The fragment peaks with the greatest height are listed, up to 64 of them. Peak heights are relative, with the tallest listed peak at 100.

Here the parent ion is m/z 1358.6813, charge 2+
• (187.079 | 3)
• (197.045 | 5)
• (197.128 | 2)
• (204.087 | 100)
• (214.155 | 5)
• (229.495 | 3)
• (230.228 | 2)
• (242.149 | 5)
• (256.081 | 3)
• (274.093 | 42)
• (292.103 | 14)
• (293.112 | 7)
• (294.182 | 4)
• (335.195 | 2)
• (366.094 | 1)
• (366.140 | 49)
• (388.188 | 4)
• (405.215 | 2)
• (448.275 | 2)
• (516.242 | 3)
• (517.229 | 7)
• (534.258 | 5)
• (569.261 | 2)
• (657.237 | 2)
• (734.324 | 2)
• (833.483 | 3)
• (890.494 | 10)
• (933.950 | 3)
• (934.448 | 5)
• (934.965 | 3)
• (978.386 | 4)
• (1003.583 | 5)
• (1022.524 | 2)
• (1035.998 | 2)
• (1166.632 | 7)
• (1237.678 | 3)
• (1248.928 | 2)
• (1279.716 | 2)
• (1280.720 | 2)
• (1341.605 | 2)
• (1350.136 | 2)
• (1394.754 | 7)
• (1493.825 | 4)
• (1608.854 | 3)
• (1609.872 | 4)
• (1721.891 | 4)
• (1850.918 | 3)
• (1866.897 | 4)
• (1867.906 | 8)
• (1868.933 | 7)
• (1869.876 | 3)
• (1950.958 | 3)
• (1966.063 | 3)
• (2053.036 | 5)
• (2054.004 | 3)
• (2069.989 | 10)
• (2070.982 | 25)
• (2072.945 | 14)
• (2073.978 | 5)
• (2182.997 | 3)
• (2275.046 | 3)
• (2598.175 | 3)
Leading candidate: QIYEMSNELDVDIYLGGTNLLTSK
Confidence in the match: 0.99
Calculated mass: 2715.3313 Da | Precursor mass error: +6.2 ppm | Matched intensity: 19% | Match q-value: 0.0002 | Neutral mass: 2715.348 Da
Peak labels:
890.494: y9
1166.632: y11
1394.754: y13
517.229: b4-NH3
242.149: b2
1003.583: y10
214.155: a2
534.258: b4
978.386: b8-NH3
1493.825: y14
388.188: b3-NH3
1608.854: y15
833.483: y8
516.242: b4-H2O
1280.720: y12+i
1279.716: y12
335.195: y3
405.215: b3
448.275: y4
734.324: b6-H2O

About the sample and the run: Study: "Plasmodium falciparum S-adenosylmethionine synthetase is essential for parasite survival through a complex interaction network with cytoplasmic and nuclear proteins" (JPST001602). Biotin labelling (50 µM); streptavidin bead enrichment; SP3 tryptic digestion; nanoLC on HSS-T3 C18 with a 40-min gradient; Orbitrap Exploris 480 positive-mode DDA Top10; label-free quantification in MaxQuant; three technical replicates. Sample details: organism: Plasmodium falciparum; strain: NF54; extract: streptavidin pull-down of biotinylated proteins; method: nanoLC-MS/MS Orbitrap Exploris 480 DDA positive mode. Proteins were subjected to digestion with trypsin. Fragmentation = HCD.